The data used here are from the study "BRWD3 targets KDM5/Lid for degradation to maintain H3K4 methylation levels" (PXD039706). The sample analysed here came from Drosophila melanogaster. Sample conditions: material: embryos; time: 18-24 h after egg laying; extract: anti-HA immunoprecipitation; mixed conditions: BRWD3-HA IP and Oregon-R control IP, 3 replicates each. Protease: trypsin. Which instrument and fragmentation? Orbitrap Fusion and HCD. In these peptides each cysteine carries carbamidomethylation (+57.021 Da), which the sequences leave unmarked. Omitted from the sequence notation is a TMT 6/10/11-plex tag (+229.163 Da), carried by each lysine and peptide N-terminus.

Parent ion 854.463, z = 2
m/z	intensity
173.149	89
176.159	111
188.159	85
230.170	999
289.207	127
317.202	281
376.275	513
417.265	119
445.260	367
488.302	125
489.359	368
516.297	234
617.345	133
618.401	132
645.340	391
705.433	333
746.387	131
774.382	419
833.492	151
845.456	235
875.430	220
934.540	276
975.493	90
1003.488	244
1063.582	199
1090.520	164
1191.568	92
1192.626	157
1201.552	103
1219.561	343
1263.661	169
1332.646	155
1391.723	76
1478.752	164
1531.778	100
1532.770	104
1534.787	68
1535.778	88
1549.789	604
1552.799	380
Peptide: SQAEETQSELK
How sure: 99%
Could also be: none in contention
Calculated mass: 1706.9092 Da
Cleavages seen: 10 of 10
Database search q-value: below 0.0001
Organism: Drosophila melanogaster
Observed mass: 1706.911 Da
Order taken from the database: none
Labelled peaks:
376.275,y1
489.359,y2
618.401,y3
705.433,y4
833.492,y5
934.540,y6
1063.582,y7
1192.626,y8
1263.661,y9
1391.723,y10
317.202,b1
445.260,b2
516.297,b3
645.340,b4
774.382,b5
875.430,b6
1003.488,b7
1090.520,b8
1219.561,b9
1332.646,b10
1201.552,b9-H2O
289.207,a1
417.265,a2
488.302,a3
617.345,a4
746.387,a5
975.493,a7
1191.568,a9
845.456,prec-H2O++
230.170,whole tag